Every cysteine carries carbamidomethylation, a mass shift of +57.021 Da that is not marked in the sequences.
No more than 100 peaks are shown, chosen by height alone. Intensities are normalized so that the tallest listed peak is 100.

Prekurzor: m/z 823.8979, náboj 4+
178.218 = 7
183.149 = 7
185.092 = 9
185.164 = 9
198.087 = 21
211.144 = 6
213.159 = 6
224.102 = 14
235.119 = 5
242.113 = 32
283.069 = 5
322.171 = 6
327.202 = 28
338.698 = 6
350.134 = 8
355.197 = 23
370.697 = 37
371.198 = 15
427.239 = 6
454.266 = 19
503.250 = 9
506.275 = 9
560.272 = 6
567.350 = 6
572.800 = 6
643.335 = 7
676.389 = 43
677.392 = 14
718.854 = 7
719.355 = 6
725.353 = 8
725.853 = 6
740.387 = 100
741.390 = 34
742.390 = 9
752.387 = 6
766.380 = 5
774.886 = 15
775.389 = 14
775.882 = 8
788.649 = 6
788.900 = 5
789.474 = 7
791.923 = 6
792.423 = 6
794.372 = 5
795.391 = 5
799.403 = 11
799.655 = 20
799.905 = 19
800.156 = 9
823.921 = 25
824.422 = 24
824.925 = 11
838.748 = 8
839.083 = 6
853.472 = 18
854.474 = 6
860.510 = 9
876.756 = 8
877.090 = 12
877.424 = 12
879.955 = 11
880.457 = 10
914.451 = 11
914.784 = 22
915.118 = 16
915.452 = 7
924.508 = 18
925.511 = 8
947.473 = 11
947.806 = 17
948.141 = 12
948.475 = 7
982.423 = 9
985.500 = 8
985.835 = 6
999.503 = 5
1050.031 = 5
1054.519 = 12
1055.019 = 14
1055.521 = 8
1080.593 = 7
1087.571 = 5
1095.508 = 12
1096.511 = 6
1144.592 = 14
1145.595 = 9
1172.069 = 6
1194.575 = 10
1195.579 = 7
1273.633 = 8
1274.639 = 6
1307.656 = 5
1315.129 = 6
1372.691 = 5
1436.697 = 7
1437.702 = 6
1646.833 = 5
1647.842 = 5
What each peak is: y4 at 506.275, y5 at 643.335, y5^2+ at 322.171, y6 at 740.387, y6^2+ at 370.697, y7 at 853.472, y7^2+ at 427.239, y8 at 924.508, y9 at 1087.571, y10 at 1144.592, y10^2+ at 572.800, y11 at 1273.633, y12 at 1436.697, y12^2+ at 718.854, y14 at 1646.833, y24^3+ at 876.756, y25^3+ at 914.451, y26^3+ at 947.473, b2 at 283.069, y6-64 at 676.389, y6-64^2+ at 338.698, y7-64 at 789.474, y8-64 at 860.510, y10-64 at 1080.593, y12-64 at 1372.691, b2-98 at 185.092, b3-98 at 242.113, b4-98 at 355.197, b5-98 at 454.266, b6-98 at 567.350, b15-98^2+ at 725.353, b16-98^2+ at 774.886, b18-98^2+ at 879.955, b21-98^2+ at 1054.519, p-98^4+ at 799.403, int PI-28 at 183.149, int IV-28 at 185.164, int PI at 211.144, int IV at 213.159, int PH at 235.119, int YEG at 350.134, int PIYE at 503.250, int PIYEG at 560.272, y6^2+ isotope at 371.198, y6-64 isotope at 677.392, y12^2+ isotope at 719.355, b15-98^2+ isotope at 725.853, y6 isotope at 741.390, y6 2nd isotope at 742.390, b16-98^2+ isotope at 775.389, b16-98^2+ 2nd isotope at 775.882, p-98^4+ isotope at 799.655, p-98^4+ 2nd isotope at 799.905, p-98^4+ 3rd isotope at 800.156, y7 isotope at 854.474, y24^3+ isotope at 877.090, y24^3+ 2nd isotope at 877.424, b18-98^2+ isotope at 880.457, y25^3+ isotope at 914.784, y25^3+ 2nd isotope at 915.118, y25^3+ 3rd isotope at 915.452, y8 isotope at 925.511, y26^3+ isotope at 947.806, y26^3+ 2nd isotope at 948.141, y26^3+ 3rd isotope at 948.475, b21-98^2+ isotope at 1055.019, b21-98^2+ 2nd isotope at 1055.521, y10 isotope at 1145.595, y11 isotope at 1274.639, y12 isotope at 1437.702, y14 isotope at 1647.842
Peptide call: TT(ph)GIVLDSGDGVTHNVPIYEGYALPHAIM(ox)R - 60%; alternatively T(ph)TGIVLDSGDGVTHNVPIYEGYALPHAIM(ox)R - 35%
Positional isomers that this scan does not fully resolve.
Measured neutral mass: 3291.562 Da

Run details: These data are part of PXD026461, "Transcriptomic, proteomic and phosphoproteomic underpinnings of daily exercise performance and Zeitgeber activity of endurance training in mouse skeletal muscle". Sample source (organism): Mus musculus.